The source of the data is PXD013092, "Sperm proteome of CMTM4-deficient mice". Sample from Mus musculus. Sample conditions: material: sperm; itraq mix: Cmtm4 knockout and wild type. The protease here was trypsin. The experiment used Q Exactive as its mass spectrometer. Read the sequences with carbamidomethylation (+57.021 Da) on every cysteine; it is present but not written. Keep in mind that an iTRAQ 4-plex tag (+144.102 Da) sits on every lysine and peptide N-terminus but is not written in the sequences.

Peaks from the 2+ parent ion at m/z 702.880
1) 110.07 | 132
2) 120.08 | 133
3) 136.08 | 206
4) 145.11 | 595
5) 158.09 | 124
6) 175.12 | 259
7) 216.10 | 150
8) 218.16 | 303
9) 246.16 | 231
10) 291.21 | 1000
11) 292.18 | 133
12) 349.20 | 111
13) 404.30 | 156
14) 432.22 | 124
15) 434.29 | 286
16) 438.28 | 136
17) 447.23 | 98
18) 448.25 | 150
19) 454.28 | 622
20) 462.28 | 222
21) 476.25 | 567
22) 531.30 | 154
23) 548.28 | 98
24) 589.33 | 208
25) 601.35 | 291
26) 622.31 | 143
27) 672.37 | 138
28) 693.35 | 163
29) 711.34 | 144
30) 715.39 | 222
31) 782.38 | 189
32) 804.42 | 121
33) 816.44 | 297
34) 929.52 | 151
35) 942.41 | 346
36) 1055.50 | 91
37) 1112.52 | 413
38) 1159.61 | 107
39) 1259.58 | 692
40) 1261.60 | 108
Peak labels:
F immonium 120.08
Y immonium 136.08
cleaved tag 145.11
int. TN 216.10
a1 218.16
b1 246.16
y1 291.21
a3 448.25
y2 454.28
b3 476.25
b4 589.33
y3 601.35
b5-18 672.37
y4 715.39
b6 804.42
y5 816.44
y6 929.52
y8 1159.61
Rank 1: TTELTNFYK
Certainty: firm
Monoisotopic mass: 1403.7540 Da
Bond coverage: 7 of 8
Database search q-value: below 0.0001
From protein: Ciliary microtubule inner protein 2C (Cimip2c, Q9DAS2)
Protein positions: 107-115
Species: Mus musculus
Stretches of unproven order: T2-E3